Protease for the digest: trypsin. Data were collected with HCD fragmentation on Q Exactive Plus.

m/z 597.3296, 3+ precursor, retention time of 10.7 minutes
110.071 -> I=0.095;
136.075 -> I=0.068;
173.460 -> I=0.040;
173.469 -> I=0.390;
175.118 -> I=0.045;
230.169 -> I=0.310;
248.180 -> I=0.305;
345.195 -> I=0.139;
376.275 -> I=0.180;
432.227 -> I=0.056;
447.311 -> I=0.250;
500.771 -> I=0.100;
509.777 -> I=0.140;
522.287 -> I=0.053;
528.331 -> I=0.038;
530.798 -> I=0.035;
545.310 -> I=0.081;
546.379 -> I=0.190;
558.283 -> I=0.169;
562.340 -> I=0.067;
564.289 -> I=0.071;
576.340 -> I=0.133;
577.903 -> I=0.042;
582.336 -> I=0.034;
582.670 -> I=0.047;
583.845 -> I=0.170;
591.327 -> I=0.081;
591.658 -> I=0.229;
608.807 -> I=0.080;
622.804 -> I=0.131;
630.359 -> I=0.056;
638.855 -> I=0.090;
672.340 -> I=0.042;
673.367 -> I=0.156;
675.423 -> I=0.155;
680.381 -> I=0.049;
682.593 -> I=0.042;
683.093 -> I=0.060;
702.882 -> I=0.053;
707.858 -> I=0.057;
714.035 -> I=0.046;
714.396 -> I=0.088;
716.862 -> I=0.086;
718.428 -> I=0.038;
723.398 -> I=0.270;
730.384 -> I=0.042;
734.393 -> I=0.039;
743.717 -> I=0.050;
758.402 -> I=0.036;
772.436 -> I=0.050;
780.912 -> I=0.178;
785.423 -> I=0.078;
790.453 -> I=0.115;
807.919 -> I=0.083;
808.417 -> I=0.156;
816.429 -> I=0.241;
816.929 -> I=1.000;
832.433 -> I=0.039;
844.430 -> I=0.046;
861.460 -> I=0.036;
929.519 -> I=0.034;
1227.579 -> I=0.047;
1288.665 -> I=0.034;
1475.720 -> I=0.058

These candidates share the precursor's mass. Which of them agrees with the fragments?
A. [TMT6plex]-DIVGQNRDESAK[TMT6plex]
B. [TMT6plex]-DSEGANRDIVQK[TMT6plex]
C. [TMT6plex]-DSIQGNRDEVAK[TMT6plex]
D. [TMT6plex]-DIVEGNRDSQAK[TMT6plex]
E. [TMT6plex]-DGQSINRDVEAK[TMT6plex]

Candidate C. Ion matches (b and y): 6 for A, 5 for B, 18 for C, 6 for D and 13 for E.

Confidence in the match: 0.99
Labelled peaks: 376.275 y1, 447.311 y2, 546.379 y3, 675.423 y4, 790.453 y5, 530.798 y7(2+), 723.398 y11(2+), 345.195 b1, 432.227 b2, 545.310 b3, 673.367 b4, 730.384 b5, 844.430 b6, 500.771 b7(2+), 558.283 b8(2+), 622.804 b9(2+), 672.340 b10(2+), 707.858 b11(2+), 772.436 y5-H2O, 929.519 y6-NH3, 522.287 y7-NH3(2+), 714.396 y11-H2O(2+), 1227.579 b9-NH3, 591.327 prec-H2O(3+), 591.658 prec-NH3(3+), 230.169 whole tag